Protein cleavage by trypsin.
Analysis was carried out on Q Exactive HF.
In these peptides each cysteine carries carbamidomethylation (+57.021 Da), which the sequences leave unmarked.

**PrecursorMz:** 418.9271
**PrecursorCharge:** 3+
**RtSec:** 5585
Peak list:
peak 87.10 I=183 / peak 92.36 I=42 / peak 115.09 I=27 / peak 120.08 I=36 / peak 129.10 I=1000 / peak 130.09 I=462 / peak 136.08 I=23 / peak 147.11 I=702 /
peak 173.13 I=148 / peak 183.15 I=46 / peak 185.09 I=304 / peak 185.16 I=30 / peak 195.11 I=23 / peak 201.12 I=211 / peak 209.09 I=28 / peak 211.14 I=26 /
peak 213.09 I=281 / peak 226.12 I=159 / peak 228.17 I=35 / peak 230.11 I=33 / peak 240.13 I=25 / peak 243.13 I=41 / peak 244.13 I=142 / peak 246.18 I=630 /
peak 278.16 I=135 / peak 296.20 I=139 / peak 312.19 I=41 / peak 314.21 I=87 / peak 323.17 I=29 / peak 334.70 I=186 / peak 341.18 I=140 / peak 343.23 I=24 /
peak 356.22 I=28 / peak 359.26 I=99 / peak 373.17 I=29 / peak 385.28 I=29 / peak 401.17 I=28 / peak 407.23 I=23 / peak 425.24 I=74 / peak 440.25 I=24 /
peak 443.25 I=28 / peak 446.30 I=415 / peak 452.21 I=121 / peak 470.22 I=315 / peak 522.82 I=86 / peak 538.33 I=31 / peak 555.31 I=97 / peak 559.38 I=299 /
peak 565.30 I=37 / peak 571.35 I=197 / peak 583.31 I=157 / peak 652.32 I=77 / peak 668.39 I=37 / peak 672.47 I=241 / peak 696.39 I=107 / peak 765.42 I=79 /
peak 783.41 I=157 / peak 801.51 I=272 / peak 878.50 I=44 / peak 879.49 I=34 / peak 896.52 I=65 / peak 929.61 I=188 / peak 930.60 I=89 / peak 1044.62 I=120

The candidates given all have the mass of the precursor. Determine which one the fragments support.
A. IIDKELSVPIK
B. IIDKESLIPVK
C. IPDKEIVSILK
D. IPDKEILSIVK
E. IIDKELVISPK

Selected: D, IPDKEILSIVK. Matched fragment ions of the b and y series: 2 for A, 4 for B, 11 for C, 15 for D and 2 for E.

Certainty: 99%
Fragment matches: 129.10 y1-H2O, 130.09 y1-NH3, 147.11 y1, 173.13 internal LS-CO, 183.15 a2, 185.09 internal PD-CO, 201.12 internal LS, 211.14 b2, 213.09 internal PD, 228.17 y2-H2O, 243.13 internal EI, 244.13 internal DK, 246.18 y2, 296.20 internal ILS-H2O, 314.21 internal ILS, 341.18 internal PDK, 356.22 internal EIL, 359.26 y3, 373.17 internal DKE, 440.25 b8-NH3²⁺, 443.25 internal EILS, 446.30 y4, 470.22 internal PDKE, 522.82 y9²⁺, 555.31 a5, 559.38 y5, 565.30 b5-H2O, 571.35 y10²⁺, 583.31 b5, 672.47 y6, 696.39 b6, 801.51 y7, 878.50 b8-H2O, 879.49 b8-NH3, 896.52 b8, 929.61 y8, 1044.62 y9